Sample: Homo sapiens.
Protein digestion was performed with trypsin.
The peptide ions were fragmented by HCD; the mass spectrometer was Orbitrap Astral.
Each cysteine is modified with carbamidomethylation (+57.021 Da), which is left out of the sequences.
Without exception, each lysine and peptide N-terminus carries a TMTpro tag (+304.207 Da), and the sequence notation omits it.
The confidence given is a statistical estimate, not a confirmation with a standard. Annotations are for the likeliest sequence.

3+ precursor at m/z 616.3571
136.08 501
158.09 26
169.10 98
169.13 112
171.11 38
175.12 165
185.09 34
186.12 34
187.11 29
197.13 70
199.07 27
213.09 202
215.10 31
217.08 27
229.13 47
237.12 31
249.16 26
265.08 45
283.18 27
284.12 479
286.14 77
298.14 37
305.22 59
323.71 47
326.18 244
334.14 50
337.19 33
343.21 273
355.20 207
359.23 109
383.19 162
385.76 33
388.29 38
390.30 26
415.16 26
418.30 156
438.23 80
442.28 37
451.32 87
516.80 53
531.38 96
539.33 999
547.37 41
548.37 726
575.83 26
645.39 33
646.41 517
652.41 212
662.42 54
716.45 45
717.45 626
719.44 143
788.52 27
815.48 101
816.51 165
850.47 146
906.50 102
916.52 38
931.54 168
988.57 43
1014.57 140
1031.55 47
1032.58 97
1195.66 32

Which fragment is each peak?
539.33 is y5, 717.45 is b4, 646.41 is b3, 136.08 is imm. Y, 343.21 is y3, 326.18 is y3-NH3, 652.41 is y6, 931.54 is b6, 175.12 is y1, 816.51 is b5, 418.30 is b1, 1014.57 is b7-H2O, 169.13 is internal PV-CO, 815.48 is y7, 169.10 is internal PA, 1032.58 is b7, 531.38 is b2, 286.14 is internal DAV, 197.13 is internal PV, 305.22 is tag ion, 1031.55 is y9, 229.13 is y2-NH3, 171.11 is internal AV, 916.52 is y8, 442.28 is y4, 1195.66 is b8, 215.10 is internal VD, 187.11 is internal VD-CO, 217.08 is internal DT, 199.07 is internal DT-H2O, 788.52 is a5, 390.30 is a1, 158.09 is y1-NH3

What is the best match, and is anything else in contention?
LLDAVDTYIPVPAR 99%

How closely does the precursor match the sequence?
Since the calculated m/z is 616.3581, the error works out to -1.6 ppm.

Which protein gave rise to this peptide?
Elongation factor Tu, mitochondrial (TUFM, P49411), residues 242 to 255.

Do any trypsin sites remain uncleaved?
No.